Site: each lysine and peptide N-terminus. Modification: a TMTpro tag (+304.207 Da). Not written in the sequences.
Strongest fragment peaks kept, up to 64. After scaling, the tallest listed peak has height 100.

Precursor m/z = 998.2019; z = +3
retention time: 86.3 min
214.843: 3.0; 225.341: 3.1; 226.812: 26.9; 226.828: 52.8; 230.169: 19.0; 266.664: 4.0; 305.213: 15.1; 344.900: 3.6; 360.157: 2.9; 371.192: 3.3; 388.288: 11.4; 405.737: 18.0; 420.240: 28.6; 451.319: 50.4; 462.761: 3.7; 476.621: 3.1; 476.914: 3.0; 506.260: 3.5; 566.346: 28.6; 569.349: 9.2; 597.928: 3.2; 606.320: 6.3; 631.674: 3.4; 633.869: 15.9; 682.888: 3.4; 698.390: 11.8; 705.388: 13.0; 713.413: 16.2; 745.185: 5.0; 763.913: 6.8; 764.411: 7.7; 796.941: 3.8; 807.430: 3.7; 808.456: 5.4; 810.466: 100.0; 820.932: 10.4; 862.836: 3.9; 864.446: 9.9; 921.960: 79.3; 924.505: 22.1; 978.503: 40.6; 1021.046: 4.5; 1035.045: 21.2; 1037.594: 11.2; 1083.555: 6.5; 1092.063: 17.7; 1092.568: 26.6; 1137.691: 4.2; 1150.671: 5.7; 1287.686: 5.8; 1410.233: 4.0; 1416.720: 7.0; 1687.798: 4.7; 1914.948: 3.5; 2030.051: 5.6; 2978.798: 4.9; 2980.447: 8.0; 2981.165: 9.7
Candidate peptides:
1) DWVKEEMNSDLLNPFDK | confident
Mods: only the fixed ones
Precursor error: +0.2 ppm
Backbone bonds with an ion: 16 of 16
Protein: HD-GYP hydrolase domain containing protein (Bd2325, Q6MKR0)
Species: Bdellovibrio bacteriovorus
Stretches of unproven order: none
Peak labels:
* 451.319 = y1 +K
* 566.346 = y2 +D
* 713.413 = y3 +F
* 810.466 = y4 +P
* 405.737 = y4^2+
* 924.505 = y5 +N
* 462.761 = y5^2+
* 1037.594 = y6 +L
* 1150.671 = y7 +L
* 420.240 = b1 +D
* 606.320 = b2 +W
* 705.388 = b3 +V
* 1137.691 = b4 +K
* 569.349 = b4^2+
* 633.869 = b5^2+ +E
* 698.390 = b6^2+ +E
* 763.913 = b7^2+ +M
* 820.932 = b8^2+ +N
* 864.446 = b9^2+ +S
* 921.960 = b10^2+ +D
* 978.503 = b11^2+ +L
* 1035.045 = b12^2+ +L
* 1092.063 = b13^2+ +N
* 1083.555 = b13-17^2+
* 360.157 = int PFD
* 305.213 = cleaved tag
* 764.411 = b7^2+ isotope
* 1092.568 = b13^2+ isotope

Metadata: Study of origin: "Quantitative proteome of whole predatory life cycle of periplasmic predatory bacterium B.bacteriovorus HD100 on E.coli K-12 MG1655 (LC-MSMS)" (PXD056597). The sample was obtained from Bdellovibrio bacteriovorus HD100. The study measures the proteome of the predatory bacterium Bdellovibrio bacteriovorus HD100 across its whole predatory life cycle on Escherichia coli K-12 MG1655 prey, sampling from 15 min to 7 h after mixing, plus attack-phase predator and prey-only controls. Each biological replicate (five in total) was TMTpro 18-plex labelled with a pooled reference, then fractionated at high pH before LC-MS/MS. Protease used: trypsin. The experiment used Orbitrap Fusion Lumos as its mass spectrometer.